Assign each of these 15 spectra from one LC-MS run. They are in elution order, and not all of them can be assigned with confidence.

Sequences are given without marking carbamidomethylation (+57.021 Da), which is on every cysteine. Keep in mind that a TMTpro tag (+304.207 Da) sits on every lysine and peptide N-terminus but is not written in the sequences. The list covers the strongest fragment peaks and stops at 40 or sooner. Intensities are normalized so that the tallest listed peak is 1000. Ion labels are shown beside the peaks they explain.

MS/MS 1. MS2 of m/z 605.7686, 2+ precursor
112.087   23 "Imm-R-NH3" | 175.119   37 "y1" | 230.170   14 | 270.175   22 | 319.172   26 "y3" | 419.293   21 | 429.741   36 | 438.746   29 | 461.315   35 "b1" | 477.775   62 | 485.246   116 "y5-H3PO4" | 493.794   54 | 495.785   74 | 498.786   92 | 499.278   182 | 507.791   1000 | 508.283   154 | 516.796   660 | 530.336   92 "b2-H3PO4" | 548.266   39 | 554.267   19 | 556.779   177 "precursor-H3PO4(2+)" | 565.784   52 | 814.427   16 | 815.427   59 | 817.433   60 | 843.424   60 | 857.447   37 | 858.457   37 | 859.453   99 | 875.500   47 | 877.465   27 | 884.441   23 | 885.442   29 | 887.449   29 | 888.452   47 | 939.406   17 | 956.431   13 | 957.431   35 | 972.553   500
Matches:
1. RS(+79.97)PS(+79.97)GSR: 85%
2. none of these: 15%
Precursor error: -0.2 ppm
Cleavages seen: 3 of 6
Stretches of unproven order: S2-S4, G5-S6

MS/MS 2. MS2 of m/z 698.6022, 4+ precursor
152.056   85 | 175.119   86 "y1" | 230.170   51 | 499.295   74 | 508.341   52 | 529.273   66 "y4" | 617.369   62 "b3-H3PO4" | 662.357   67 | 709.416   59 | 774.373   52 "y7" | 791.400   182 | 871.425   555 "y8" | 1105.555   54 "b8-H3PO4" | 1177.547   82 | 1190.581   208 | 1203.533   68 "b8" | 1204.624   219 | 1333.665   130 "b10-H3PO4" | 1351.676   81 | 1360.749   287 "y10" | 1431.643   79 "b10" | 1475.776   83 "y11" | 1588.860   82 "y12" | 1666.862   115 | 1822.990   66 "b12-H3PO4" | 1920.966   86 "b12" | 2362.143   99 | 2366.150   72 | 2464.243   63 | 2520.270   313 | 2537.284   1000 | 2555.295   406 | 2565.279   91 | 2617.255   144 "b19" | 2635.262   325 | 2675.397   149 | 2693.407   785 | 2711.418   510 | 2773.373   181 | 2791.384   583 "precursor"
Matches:
1. S(+79.97)RSGSSQELDGKPSASPQER: 35%
2. SRS(+79.97)GSSQELDGKPSASPQER: 25%
3. SRSGS(+79.97)SQELDGKPSASPQER: 15%
4. SRSGSS(+79.97)QELDGKPSASPQER: 10%
The peaks do not settle the modification site.
Protein: Serine/arginine repetitive matrix protein 2 (Srrm2, Q8BTI8)
Protein positions: 1493-1512

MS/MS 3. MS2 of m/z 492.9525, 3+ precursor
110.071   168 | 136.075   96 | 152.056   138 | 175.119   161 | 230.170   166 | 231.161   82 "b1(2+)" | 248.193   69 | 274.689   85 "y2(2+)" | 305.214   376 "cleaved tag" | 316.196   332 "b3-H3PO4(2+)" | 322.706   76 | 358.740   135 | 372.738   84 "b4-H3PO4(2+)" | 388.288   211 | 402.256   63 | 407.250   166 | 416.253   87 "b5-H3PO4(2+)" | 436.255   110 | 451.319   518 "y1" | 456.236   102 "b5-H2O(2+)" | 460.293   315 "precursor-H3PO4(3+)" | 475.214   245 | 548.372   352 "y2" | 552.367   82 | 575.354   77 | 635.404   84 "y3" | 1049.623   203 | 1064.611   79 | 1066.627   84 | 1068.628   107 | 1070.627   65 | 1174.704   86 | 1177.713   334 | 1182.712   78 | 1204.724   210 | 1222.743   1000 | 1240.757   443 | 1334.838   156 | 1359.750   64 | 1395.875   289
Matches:
1. RTS(+79.97)ISPK: 70%
2. RT(+79.97)SISPK: 30%
The peaks do not settle the modification site.
Protein: NK-tumor recognition protein (Nktr, P30415)
Protein positions: 561-567

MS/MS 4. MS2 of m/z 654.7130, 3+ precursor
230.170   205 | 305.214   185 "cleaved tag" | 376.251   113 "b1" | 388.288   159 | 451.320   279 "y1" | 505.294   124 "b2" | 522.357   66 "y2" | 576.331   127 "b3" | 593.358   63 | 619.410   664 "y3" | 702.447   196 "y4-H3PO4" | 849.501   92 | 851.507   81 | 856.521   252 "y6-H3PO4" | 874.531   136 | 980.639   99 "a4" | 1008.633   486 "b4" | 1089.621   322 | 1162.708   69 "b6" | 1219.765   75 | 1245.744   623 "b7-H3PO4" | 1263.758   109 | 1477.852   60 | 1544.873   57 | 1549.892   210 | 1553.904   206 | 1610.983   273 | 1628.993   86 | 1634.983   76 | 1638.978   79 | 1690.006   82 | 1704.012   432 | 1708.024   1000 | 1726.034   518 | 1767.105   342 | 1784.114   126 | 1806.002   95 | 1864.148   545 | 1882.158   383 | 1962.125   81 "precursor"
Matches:
1. AEAKPGT(+79.97)PAK: 99%
Precursor error: +0.2 ppm
Cleavages seen: 8 of 9
Protein: Nucleolar and coiled-body phosphoprotein 1 (Nolc1, E9Q5C9)
Protein positions: 206-215
Stretches of unproven order: P5-G6

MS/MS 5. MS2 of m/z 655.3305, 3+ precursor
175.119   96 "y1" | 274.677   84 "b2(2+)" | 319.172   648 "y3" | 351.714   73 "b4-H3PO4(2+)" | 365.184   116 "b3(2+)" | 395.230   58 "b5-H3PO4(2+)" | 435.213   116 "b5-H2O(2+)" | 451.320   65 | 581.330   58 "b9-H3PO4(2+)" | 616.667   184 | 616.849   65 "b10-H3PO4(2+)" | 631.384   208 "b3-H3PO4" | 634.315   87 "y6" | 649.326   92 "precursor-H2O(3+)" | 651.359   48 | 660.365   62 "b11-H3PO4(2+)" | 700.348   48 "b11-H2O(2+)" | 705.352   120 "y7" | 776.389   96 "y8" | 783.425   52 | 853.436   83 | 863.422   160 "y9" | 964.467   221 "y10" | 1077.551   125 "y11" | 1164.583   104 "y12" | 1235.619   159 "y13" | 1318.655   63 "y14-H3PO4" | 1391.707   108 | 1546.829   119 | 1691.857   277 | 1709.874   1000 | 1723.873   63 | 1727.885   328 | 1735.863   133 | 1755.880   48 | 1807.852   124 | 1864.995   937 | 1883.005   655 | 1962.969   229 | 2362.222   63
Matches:
1. SRT(+79.97)ASLTSAASIDGSR: 85%
2. S(+79.97)RTASLTSAASIDGSR: 10%
The peaks do not settle the modification site.
Precursor error: +0.0 ppm
Cleavages seen: 11 of 15
Protein: Protein NDRG2 (Ndrg2, Q9QYG0)
Protein positions: 328-343
Stretches of unproven order: S1-R2, S11-D13, G14-S15

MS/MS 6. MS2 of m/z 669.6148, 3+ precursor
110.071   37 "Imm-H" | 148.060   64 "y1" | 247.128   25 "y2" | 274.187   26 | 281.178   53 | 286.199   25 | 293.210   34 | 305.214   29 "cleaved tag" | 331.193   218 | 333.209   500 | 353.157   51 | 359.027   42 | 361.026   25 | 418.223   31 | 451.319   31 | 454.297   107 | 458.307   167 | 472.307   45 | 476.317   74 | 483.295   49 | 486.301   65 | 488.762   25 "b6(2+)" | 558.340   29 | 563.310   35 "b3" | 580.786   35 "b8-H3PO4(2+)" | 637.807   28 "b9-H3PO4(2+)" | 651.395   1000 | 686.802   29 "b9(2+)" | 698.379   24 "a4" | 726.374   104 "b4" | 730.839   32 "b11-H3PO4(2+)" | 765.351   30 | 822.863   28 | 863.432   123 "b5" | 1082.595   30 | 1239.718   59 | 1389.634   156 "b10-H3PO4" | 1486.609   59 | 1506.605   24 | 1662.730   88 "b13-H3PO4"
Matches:
1. GSNYHLS(+79.97)DNDASDVE: 99%
Precursor error: -0.1 ppm
Cleavages seen: 7 of 14
Protein: Proton myo-inositol cotransporter (Slc2a13, Q3UHK1)
Protein positions: 623-637
Stretches of unproven order: G1-N3, S7-N9, D10-D13

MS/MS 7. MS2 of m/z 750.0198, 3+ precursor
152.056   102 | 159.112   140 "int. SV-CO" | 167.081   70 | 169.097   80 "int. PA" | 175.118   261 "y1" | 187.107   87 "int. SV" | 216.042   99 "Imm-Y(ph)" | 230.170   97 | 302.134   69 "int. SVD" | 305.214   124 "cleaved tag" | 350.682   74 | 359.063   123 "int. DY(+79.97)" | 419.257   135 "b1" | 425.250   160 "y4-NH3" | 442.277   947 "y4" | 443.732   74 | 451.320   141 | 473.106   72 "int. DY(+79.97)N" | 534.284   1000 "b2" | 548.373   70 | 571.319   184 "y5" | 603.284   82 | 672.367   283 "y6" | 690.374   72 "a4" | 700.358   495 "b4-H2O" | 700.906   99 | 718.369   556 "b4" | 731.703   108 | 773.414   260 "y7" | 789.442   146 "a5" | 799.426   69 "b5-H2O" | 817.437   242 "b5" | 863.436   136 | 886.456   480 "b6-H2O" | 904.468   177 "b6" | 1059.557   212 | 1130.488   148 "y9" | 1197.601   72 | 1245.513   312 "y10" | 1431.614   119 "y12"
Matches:
1. NDPSVSVDY(+79.97)NTTEPAVR: 98%
Precursor error: -0.2 ppm
Cleavages seen: 12 of 16
Protein: Tensin-2 (Tns2, Q8CGB6)
Protein positions: 436-452
Stretches of unproven order: P3-S4, Y9-N10, P14-V16

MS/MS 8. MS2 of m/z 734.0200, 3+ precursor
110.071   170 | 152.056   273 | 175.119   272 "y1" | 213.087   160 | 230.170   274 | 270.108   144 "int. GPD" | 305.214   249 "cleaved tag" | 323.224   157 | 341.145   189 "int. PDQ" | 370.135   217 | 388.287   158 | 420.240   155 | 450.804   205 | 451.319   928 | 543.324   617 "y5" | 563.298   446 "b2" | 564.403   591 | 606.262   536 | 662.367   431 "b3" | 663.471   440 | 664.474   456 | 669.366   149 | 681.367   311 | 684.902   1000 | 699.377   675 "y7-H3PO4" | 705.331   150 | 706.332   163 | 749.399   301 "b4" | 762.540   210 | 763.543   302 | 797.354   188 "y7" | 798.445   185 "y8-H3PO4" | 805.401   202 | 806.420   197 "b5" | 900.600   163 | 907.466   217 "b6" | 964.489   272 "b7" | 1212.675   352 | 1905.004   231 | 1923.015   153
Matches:
1. EEVSGTGPDQVSS(+79.97)PASLR: 85%
2. EEVSGTGPDQVS(+79.97)SPASLR: 10%
The peaks do not settle the modification site.
Precursor error: +0.0 ppm
Cleavages seen: 9 of 17
Protein: Protein Atg16l2 (Atg16l2, Q6KAU8)
Protein positions: 77-94
Stretches of unproven order: E1-E2, P8-V11, S12-S13, P14-L17

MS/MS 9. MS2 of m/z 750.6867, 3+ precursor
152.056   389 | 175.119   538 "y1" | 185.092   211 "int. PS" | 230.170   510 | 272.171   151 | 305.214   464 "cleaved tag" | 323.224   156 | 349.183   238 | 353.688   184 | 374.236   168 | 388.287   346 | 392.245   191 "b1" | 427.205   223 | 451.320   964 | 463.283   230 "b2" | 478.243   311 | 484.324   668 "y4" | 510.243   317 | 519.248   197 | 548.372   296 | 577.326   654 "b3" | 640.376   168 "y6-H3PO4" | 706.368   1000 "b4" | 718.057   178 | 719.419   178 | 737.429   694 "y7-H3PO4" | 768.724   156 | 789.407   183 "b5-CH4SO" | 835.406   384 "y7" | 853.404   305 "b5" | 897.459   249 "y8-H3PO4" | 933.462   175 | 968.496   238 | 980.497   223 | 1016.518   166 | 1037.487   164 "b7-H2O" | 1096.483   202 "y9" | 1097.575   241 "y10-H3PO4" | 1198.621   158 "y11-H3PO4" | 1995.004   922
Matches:
1. SANEM(+15.99)TTVTCPSS(+79.97)PVLR: 90%
2. SANEM(+15.99)TTVTCPS(+79.97)SPVLR: 10%
The peaks do not settle the modification site.
Precursor error: -0.5 ppm
Cleavages seen: 9 of 16
Protein: Microcephalin (Mcph1, Q7TT79)
Protein positions: 248-264
Stretches of unproven order: T6-V8, T9-C10, P11-S13, P14-L16

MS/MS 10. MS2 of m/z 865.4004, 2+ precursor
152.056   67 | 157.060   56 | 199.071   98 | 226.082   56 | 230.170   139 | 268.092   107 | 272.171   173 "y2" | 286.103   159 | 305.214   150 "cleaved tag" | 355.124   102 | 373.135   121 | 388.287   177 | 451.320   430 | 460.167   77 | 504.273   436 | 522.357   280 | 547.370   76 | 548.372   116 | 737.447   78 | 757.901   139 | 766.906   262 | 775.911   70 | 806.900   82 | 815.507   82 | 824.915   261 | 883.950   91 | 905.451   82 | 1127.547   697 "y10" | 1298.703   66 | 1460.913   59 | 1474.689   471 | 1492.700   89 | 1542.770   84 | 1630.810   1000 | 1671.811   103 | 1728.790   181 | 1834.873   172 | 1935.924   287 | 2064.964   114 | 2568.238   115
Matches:
1. MS(+79.97)PPPSSFNEPR: 60%
2. none of these: 40%

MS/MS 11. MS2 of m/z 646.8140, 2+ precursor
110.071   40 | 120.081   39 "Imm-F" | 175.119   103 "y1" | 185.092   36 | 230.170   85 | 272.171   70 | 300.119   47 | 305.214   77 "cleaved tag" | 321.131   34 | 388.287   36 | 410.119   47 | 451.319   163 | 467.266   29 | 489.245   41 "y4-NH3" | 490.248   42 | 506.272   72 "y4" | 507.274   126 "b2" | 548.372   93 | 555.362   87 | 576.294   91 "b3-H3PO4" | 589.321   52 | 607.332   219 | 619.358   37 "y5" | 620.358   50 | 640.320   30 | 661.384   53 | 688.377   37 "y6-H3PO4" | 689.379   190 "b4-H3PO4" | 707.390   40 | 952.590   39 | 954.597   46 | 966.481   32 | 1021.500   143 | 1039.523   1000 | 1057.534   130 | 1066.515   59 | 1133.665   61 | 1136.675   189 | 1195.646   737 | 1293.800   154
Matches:
1. SDS(+79.97)LPSFR: 98%
Precursor error: +0.0 ppm
Cleavages seen: 4 of 7
Protein: Microtubule-associated serine/threonine-protein kinase 4 (Mast4, Q811L6)
Protein positions: 2515-2522
Stretches of unproven order: S1-D2, P5-F7

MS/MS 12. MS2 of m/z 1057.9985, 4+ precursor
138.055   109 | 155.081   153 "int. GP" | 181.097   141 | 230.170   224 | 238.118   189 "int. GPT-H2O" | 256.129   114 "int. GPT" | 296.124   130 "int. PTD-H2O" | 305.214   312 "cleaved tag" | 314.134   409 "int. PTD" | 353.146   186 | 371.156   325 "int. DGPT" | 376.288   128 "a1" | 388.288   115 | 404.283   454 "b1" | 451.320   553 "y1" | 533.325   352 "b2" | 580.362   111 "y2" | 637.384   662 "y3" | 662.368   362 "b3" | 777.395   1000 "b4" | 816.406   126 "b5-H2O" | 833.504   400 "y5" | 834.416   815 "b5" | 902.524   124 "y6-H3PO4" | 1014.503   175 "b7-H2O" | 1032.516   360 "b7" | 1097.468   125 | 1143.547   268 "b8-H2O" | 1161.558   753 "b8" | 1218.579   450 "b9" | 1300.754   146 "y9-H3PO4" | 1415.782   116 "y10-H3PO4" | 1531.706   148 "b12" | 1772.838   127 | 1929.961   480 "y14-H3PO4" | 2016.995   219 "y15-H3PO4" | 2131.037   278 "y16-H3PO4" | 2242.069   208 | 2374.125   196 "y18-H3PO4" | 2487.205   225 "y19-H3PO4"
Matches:
1. VEEDGPTEGPTDILDQNSPQCEDREIS(+79.97)PVGEK: 99%
Precursor error: -0.1 ppm
Cleavages seen: 13 of 31
Protein: Leucine-rich repeat flightless-interacting protein 1 (Lrrfip1, Q3UZ39)
Protein positions: 632-663
Stretches of unproven order: P6-T7, P10-D12, I13-S27, P28-V29

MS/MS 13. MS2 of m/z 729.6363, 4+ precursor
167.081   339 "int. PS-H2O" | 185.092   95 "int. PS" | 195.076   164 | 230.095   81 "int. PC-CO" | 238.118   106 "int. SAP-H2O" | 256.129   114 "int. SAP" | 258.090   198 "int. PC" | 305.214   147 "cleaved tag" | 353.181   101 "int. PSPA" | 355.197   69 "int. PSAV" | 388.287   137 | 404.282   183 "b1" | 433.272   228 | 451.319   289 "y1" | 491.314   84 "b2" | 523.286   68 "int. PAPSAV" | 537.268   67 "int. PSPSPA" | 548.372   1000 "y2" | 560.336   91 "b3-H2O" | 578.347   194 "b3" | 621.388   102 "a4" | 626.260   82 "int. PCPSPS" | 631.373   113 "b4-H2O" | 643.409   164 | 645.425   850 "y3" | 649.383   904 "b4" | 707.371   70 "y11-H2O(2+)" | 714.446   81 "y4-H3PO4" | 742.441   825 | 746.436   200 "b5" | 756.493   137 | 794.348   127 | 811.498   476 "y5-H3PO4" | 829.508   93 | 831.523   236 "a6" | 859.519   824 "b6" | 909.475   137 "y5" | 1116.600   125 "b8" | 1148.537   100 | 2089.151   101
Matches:
1. VSSAPIPCPSPSPAPSAVPS(+79.97)PPK: 98%
Precursor error: +0.0 ppm
Cleavages seen: 11 of 22
Protein: BAG family molecular chaperone regulator 3 (Bag3, Q9JLV1)
Protein positions: 371-393
Stretches of unproven order: P7-C8, P9-V18, P19-S20

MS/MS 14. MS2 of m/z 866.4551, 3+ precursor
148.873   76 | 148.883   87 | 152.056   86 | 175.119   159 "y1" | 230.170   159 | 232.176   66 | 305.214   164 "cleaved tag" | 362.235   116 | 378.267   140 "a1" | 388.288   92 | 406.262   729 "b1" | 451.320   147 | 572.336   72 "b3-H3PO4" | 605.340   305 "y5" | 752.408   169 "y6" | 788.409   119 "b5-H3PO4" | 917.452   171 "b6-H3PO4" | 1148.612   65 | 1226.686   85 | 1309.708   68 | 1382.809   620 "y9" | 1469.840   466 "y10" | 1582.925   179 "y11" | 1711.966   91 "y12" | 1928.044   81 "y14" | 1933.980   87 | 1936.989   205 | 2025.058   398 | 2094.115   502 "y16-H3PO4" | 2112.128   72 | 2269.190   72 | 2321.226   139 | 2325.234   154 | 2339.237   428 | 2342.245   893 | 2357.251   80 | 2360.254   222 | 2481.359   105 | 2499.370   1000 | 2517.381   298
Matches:
1. TPS(+79.97)SEEISPTKFPGLYR: 80%
2. TPSS(+79.97)EEISPTKFPGLYR: 20%
The peaks do not settle the modification site.
Protein: RalA-binding protein 1 (Ralbp1, Q62172)
Protein positions: 27-43

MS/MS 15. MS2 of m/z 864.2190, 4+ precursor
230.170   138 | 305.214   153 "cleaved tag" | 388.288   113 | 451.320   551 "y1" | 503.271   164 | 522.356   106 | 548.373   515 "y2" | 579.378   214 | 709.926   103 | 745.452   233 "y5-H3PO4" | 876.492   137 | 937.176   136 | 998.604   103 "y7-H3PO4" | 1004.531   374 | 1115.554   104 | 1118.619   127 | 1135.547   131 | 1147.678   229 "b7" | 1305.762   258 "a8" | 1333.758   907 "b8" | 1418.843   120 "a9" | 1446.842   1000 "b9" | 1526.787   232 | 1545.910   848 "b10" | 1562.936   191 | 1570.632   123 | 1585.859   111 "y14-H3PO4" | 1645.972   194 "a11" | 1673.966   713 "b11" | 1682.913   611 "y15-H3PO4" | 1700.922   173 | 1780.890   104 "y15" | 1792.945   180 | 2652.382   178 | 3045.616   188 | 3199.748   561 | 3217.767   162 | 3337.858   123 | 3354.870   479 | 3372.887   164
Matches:
1. LIRPEYAWIVQPASGAVSDRPGAS(+79.97)PK: 85%
2. none of these: 15%
Precursor error: +0.1 ppm
Cleavages seen: 7 of 25
Protein: Nuclear pore complex protein Nup160 (Nup160, Q9Z0W3)
Protein positions: 1100-1125
Stretches of unproven order: L1-A7, P12-S24

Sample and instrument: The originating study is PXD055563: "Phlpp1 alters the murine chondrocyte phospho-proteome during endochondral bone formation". Derived from Mus musculus. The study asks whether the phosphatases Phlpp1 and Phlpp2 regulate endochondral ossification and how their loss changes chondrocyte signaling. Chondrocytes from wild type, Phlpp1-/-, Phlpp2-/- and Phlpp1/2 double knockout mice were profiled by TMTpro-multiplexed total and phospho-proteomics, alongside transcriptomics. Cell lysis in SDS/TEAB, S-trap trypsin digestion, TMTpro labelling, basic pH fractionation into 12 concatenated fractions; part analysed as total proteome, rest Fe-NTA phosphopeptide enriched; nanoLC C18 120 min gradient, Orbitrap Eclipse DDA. Sample conditions: material: chondrocytes; extract: phosphopeptide enriched (Fe-NTA); fraction: 03. Enzyme used for proteolysis: trypsin.